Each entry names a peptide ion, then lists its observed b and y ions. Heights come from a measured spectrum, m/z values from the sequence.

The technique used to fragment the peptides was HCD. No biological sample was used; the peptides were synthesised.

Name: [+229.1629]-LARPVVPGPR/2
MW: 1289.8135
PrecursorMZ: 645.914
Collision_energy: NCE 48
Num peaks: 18
175.119 68 y1
272.172 20 y2
329.193 12 y3
343.254 100 b1
383.760 17 b5++
414.291 64 b2
426.246 76 y4
433.295 10 b6++
439.272 3 y8++
481.821 5 b7++
510.332 8 b8++
570.393 20 b3
624.383 5 y6
667.445 5 b4
721.436 71 y7
766.514 14 b5
865.582 14 b6
1019.656 7 b8

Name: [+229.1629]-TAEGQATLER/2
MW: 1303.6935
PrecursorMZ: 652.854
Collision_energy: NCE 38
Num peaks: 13
175.119 100 y1
331.218 36 b1
402.255 21 b2
531.298 36 b3
716.378 43 b5
717.389 21 y6
774.410 43 y7
787.415 21 b6
888.462 36 b7
903.453 14 y8
974.490 29 y9
1001.547 14 b8
1130.589 29 b9

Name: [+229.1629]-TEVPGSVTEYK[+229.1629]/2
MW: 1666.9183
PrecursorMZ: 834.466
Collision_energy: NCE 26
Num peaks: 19
331.218 9 b1
376.276 10 y1
460.260 28 b2
539.339 18 y2
555.306 2 y8++
559.329 100 b3
656.382 2 b4
668.382 2 y3
769.429 10 y4
800.435 3 b6
868.498 4 y5
899.504 7 b7
1000.551 2 b8
1012.551 2 y7
1109.604 87 y8
1129.594 10 b9
1208.672 13 y9
1292.657 5 b10
1337.715 5 y10